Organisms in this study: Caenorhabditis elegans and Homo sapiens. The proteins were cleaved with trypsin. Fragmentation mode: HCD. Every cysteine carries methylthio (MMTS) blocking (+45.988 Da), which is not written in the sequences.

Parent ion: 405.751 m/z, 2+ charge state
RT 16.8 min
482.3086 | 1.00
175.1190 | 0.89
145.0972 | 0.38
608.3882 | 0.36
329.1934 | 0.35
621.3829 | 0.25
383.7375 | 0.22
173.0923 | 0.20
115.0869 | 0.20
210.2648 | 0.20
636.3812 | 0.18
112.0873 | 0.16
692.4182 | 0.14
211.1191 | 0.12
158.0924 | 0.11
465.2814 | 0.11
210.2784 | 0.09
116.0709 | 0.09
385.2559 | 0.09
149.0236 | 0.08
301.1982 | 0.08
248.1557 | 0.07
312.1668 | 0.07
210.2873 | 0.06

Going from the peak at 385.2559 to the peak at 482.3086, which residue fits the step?
Difference 97.0527, in line with proline (P) (residue mass 97.0528).

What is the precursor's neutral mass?
809.487 Da, i.e. (m/z − 1.00728) × 2.

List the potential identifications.
TARPPLR [0.95]

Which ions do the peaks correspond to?
112.0873 immonium R-NH3
145.0972 a(2)
158.0924 y(1)-NH3
173.0923 b(2)
175.1190 y(1)
301.1982 a(3)
312.1668 b(3)-NH3
329.1934 b(3)
385.2559 y(3)
465.2814 y(4)-NH3
482.3086 y(4)
608.3882 a(6)
621.3829 y(5)-NH3
636.3812 b(6)
692.4182 y(6)-NH3